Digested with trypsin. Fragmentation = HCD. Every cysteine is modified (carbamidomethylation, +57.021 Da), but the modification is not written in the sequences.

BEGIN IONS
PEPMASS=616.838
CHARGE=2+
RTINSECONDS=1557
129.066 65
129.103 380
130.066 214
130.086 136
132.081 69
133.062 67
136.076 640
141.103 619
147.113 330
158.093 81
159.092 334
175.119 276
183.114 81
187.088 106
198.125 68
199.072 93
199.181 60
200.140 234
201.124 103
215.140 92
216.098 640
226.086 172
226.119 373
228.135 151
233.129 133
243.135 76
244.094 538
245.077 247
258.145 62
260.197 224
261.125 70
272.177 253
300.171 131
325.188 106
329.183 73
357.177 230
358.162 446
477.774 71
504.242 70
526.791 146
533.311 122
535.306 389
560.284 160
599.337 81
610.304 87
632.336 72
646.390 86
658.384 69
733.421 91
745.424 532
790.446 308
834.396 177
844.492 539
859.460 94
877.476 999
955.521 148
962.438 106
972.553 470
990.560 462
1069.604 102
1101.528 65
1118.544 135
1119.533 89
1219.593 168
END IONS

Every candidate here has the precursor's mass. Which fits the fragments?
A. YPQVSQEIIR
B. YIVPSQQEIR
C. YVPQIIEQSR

A fits best.

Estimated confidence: 99%
Interpreted peaks:
136.076 → immonium Y
844.492 → y7
745.424 → y6
972.553 → y8
535.306 → y9²⁺
175.119 → y1
955.521 → y8-NH3
526.791 → y9-NH3²⁺
233.129 → a2
325.188 → PQV internal
1069.604 → y9
158.093 → y1-NH3
477.774 → y8-H2O²⁺
261.125 → b2
Another precursor seems to contribute: IWTNITGNLSDKENNK, 3+, precursor 616.32. Ions: y1 147.113, b2 300.171, y4 504.242, y5 632.336, y7 834.396, y10 1118.544, y11 1219.593